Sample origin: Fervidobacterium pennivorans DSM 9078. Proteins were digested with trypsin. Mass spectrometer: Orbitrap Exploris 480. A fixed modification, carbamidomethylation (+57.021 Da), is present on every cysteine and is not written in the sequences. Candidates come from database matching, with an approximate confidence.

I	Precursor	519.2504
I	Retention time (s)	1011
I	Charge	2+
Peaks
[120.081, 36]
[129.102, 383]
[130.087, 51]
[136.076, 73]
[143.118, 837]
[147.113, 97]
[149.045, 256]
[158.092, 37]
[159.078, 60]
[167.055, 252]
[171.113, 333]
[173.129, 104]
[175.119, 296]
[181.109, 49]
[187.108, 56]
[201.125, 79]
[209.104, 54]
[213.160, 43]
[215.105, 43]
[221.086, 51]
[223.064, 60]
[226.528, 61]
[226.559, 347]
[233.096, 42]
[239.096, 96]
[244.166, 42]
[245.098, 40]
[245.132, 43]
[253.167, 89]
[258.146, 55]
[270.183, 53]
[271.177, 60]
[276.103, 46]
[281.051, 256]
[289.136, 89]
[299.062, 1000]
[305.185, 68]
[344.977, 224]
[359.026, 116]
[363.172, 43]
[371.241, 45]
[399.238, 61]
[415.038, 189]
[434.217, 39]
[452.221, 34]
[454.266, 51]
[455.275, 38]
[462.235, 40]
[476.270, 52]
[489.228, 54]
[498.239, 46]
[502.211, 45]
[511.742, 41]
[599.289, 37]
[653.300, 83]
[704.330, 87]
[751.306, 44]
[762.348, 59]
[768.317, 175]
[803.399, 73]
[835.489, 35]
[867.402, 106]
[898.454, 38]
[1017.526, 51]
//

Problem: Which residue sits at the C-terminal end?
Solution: S (serine).

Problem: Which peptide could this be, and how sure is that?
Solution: GIVDNSM[Oxidation]KAS
Est. probability: 0.99

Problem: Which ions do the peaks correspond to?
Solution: 305.19 = y3 | 452.22 = y4 | 653.30 = y6 | 768.32 = y7 | 867.40 = y8 | 171.11 = b2 | 270.18 = b3 | 159.08 = y2-H2O | 434.22 = y4-H2O | 704.33 = y7-CH4SO | 751.31 = y7-NH3 | 803.40 = y8-CH4SO | 143.12 = a2 | 363.17 = int. SM[Oxidation]K

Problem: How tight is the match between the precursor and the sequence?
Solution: The error is +0.3 ppm, given a calculated m/z of 519.2502.

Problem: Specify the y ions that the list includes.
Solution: y3, y4, y6, y7 and y8.